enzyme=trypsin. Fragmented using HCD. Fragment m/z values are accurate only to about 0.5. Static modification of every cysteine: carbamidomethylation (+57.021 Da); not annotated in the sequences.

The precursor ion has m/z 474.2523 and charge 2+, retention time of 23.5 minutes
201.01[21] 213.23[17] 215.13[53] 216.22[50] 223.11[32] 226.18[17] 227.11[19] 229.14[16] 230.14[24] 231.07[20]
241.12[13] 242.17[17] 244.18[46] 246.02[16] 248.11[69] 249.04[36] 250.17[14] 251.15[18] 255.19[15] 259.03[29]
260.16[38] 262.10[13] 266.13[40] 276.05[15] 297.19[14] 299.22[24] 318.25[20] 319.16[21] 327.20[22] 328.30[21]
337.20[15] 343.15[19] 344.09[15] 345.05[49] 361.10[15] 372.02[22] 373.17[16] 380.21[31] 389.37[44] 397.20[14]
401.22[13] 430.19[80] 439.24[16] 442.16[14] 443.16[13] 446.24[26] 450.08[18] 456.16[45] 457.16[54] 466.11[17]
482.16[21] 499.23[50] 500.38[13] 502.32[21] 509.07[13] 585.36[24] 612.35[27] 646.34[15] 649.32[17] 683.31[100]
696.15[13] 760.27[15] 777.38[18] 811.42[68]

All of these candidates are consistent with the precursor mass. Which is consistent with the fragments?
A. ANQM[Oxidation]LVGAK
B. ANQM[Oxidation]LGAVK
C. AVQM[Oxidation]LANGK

Candidate C, AVQM[Oxidation]LANGK. Matching b and y ions: 1 for A, 2 for B and 7 for C.

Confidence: secure
Labelled peaks: y3 = 318.25, y4 = 389.37, y5 = 502.32, y6 = 649.32, y7 = 777.38, b3 = 299.22, b4 = 446.24, b6-18 = 612.35